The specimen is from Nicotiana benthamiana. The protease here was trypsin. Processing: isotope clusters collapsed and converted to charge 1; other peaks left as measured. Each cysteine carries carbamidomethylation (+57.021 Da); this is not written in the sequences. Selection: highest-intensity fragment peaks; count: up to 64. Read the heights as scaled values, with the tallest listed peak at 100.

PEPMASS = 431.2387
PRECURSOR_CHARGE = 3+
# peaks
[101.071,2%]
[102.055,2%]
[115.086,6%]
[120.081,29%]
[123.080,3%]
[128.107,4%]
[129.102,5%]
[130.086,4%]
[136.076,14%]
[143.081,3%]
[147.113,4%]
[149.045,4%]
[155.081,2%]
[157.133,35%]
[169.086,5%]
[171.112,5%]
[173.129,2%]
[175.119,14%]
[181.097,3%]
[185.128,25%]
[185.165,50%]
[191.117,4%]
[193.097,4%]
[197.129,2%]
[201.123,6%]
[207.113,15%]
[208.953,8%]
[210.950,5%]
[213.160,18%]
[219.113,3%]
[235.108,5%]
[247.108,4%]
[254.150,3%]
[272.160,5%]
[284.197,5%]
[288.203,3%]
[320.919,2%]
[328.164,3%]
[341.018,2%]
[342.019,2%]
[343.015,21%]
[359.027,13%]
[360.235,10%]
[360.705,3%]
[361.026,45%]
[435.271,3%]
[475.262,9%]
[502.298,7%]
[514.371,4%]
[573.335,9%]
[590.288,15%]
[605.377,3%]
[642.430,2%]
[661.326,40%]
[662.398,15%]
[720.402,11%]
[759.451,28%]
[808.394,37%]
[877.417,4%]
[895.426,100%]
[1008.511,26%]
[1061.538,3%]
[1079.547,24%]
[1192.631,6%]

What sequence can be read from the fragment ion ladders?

The precursor's neutral mass is 1290.694 Da, given m/z 431.2387 and charge 3+.

The y ladder begins at 19.018 (water plus a proton) and is read from the C-terminus:
y1 175.119: +156.101 = R
y3 360.235: +185.116 = possibly G + K (order not shown)
y4 475.262: +115.027 = D
y5 590.288: +115.026 = D
y6 661.326: +71.038 = A
y7 808.394: +147.068 = F
y8 895.426: +87.032 = S
y9 1008.511: +113.085 = L/I
y10 1079.547: +71.036 = A
y11 1192.631: +113.084 = L/I
Going from the last y ion to the whole peptide (MH+): 99.07 = V

b fragments, read from the N-terminus, starting with one proton (1.007):
b2 213.160: +212.153 = possibly L/I + V (order not shown)
b3 284.197: +71.037 = A

Sequence with mass gaps: VLALSFADD{185.116}R. L = Leu or Ile.

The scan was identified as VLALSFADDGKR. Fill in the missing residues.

185.116 = GK (calculated 185.116)
Total: 1290.693 Da calculated, 1290.694 Da from the precursor.

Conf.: 99%
Interpreted peaks: imm. F (120.081); int(LA-CO) (157.133); int(LS-CO) (173.129); y1+ (175.119); int(LA) (185.128); a2+ (185.165); int(FA-CO) (191.117); int(LS) (201.123); int(SF-CO) (207.113); b2+ (213.160); int(FA) (219.113); int(SF) (235.108); int(ALS-H2O) (254.150); int(ALS) (272.160); b3+ (284.197); y3+ (360.235); y4+ (475.262); y5+ (590.288); y6+ (661.326); y7+ (808.394); y8-H2O+ (877.417); y8+ (895.426); y9+ (1008.511); y10-H2O+ (1061.538); y10+ (1079.547); y11+ (1192.631)